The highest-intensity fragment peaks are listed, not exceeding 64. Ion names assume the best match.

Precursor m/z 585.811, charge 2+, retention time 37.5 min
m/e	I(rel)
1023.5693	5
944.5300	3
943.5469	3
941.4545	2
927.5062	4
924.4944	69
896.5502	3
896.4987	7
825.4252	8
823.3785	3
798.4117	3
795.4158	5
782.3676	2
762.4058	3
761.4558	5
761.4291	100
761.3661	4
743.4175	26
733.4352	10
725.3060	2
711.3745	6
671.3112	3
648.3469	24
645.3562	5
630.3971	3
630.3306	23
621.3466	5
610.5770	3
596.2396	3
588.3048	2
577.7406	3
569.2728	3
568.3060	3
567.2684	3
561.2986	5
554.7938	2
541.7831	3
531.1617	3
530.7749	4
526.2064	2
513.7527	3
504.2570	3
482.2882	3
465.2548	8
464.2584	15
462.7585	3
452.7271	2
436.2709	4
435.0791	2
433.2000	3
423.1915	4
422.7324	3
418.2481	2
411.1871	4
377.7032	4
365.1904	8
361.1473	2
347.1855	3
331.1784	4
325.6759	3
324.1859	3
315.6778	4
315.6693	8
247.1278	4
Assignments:
- 247.1278: y2
- 365.1904: b3
- 464.2584: b4
- 648.3469: b6
- 761.4291: b7
- 924.4944: b8
- 462.7585: b8^2+
- 1023.5693: b9
- 347.1855: b3-H2O
- 630.3306: b6-H2O
- 315.6693: b6-H2O^2+
- 743.4175: b7-H2O
- 733.4352: a7
- 896.4987: a8
Candidate sequences: {"HLNVPSIYVE": "firm, 99%"}
Elemental formula: C54H83N13O16
Intensity explained: 64%
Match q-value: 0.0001
From protein: Orotate phosphoribosyltransferase (pyrE, B8H621)
Precursor neutral mass: 1169.607 Da

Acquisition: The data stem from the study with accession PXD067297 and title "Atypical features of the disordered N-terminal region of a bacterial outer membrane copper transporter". Source organism: Caulobacter vibrioides NA1000. Conditions of this sample: strain: NA1000; medium: PYE. The digestion used trypsin. The peptides were measured on timsTOF Pro.